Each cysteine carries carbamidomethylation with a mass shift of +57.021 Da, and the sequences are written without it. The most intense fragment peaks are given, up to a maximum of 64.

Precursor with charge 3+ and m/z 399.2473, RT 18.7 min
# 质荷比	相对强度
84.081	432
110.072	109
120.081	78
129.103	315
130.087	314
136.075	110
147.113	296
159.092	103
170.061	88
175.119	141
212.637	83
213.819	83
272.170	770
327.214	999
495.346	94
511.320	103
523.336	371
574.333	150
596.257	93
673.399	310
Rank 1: RVAPVVDRGVK
Confidence in the match: almost certain
Not ruled out: n/a
Modifications: none | Chemical formula: C52H94N18O14 | Calculated monoisotopic mass: 1194.7197 Da | Intensity explained: 66% | Bonds covered: 5 of 10 | Neutral mass: 1194.720 Da
Marked peaks: 147.11 [y1]; 574.33 [y5]; 673.40 [y6]; 327.21 [b3]; 212.64 [b4^2]; 523.34 [b5]; 129.10 [y1-H2O]; 130.09 [y1-NH3]; 120.08 [b2-NH3^2]; 84.08 [Imm-K-NH3]

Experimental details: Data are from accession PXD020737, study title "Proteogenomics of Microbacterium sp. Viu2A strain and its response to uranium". The sample was obtained from Microbacterium sp. Sample conditions: strain: Viu2A. The enzyme used for digestion was trypsin. The measurements were made on Q Exactive HF.